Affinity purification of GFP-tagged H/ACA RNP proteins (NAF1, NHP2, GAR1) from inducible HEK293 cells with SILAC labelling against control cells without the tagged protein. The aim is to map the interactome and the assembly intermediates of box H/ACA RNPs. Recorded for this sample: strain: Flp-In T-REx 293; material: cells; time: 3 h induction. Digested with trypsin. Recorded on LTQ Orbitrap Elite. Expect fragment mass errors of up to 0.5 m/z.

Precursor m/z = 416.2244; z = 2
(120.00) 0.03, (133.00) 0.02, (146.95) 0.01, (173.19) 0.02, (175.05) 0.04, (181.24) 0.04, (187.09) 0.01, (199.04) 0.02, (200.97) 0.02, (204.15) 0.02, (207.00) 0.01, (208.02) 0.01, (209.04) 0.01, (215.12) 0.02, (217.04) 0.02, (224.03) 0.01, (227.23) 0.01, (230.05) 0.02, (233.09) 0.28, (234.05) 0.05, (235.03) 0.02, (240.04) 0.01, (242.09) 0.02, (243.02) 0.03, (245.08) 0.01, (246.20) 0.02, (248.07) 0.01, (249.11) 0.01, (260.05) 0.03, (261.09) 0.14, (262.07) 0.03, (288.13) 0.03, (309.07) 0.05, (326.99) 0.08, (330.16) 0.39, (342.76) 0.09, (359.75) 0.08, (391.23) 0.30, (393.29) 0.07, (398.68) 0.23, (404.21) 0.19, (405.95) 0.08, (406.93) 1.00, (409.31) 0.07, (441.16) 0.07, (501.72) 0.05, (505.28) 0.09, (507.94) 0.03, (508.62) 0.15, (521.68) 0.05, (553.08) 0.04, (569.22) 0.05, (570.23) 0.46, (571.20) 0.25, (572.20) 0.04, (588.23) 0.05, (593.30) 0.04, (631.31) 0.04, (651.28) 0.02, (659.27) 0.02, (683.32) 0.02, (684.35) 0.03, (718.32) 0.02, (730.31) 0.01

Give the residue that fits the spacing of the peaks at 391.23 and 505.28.
Gap: 114.05 | Match: asparagine (N) | Residue mass: 114.04

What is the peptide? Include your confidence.
DGPGNPLR[Label:13C(6)] (90%)

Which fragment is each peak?
| m/z | ion |
|---|---|
| 181.24 | y1 |
| 391.23 | y3 |
| 505.28 | y4 |
| 659.27 | y6 |
| 330.16 | y6++ |
| 326.99 | b4 |
| 441.16 | b5 |
| 651.28 | b7 |
| 309.07 | b4-H2O |
| 242.09 | a3 |
| 406.93 | precursor-H2O++ |

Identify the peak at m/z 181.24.
m/z 181.24 represents y1, namely the last residue (R), charge 1+.

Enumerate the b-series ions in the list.
b4, b5 and b7.